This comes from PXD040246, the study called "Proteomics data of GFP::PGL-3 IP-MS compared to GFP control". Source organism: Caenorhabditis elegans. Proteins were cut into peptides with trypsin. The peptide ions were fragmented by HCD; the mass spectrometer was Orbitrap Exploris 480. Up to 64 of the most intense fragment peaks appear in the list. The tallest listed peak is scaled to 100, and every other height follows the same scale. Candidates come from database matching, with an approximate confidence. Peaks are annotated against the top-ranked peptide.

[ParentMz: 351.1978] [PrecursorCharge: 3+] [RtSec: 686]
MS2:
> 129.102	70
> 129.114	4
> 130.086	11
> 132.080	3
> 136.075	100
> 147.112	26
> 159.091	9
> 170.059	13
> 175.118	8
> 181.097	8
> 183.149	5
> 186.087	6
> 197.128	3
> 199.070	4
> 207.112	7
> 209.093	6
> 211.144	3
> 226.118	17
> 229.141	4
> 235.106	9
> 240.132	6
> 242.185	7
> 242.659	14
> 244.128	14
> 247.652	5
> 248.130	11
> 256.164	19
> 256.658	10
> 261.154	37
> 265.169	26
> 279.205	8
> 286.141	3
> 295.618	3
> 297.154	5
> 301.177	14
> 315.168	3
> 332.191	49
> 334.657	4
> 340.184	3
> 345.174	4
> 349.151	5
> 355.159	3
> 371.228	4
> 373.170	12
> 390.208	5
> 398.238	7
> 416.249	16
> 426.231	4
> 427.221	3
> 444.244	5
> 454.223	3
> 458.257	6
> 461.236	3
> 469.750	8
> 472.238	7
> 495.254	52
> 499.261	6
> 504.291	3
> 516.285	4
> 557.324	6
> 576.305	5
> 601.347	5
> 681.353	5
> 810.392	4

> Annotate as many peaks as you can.
  136.075 imm Y
  129.102 y1-H2O
  495.254 y4
  332.191 y3
  261.154 y2
  147.112 y1
  244.128 y2-NH3
  248.130 y4++
  130.086 y1-NH3
  235.106 internal-YA
  469.750 y8++
  207.112 internal-YA-CO
  242.185 b2
  557.324 b5
  458.257 b4
  186.087 internal-AN
  681.353 y6
  349.151 internal-YAN
  444.244 internal-KESV
  810.392 y7
  345.174 internal-KES
  371.228 b3
  461.236 y8-NH3++
  315.168 y3-NH3

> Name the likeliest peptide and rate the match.
IKESVYANK (99%)

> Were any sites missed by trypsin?
The enzyme failed to cut after K2, giving a count of 1.